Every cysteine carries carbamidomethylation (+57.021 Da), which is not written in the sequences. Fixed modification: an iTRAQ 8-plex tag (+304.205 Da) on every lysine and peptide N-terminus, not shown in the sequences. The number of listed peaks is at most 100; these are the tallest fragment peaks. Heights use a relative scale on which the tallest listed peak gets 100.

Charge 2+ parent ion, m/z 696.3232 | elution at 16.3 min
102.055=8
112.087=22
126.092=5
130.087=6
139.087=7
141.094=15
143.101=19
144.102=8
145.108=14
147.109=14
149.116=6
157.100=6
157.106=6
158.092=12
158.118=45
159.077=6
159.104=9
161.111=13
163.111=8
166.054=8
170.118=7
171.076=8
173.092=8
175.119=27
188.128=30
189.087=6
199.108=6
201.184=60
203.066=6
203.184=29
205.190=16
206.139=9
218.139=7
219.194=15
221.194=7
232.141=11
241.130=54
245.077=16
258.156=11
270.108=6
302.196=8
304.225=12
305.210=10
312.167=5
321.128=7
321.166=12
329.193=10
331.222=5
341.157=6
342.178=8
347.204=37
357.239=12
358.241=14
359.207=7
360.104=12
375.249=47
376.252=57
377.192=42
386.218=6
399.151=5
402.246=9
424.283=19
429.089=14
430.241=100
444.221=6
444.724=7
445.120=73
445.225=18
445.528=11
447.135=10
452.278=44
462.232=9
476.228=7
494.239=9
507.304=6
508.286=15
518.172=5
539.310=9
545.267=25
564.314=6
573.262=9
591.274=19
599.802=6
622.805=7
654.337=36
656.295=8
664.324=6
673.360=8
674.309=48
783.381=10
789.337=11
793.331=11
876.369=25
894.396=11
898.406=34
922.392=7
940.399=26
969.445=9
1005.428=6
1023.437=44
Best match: FSDEDATRM(ox) (90%)
Formula: C50[13C]7H90N15[15N]O22S | Monoisotopic mass: 1390.6341 Da | Error: -1.7 ppm | Matched intensity: 28% | Cleavages seen: 7 of 8 | Protein match: Double cortin and calcium/calmodulin-dependent protein kinase-like 1, isoform CRA_a (Dcamkl1, A6JVF5) | Position in protein: 290-298
Fragment ions: 102.055 is imm. E; 112.087 is imm. R-NH3; 166.054 is y1; 258.156 is y2-CH4SO; 305.210 is cleaved tag; 359.207 is y3-CH4SO; 424.283 is a1; 430.241 is y4-CH4SO; 452.278 is b1; 476.228 is y4-H2O; 494.239 is y4; 539.310 is b2; 545.267 is y5-CH4SO; 654.337 is b3; 664.324 is precursor-CH4SO++; 674.309 is y6-CH4SO; 783.381 is b4; 789.337 is y7-CH4SO; 876.369 is y8-CH4SO; 898.406 is b5; 969.445 is b6

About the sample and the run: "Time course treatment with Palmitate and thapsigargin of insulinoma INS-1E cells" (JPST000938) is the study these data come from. This one is from Rattus rattus. Recorded for this sample: material: INS-1E insulinoma cells; strain: INS-1E. Proteins were digested with trypsin. The peptide ions were fragmented by HCD; the mass spectrometer was LTQ Orbitrap Velos.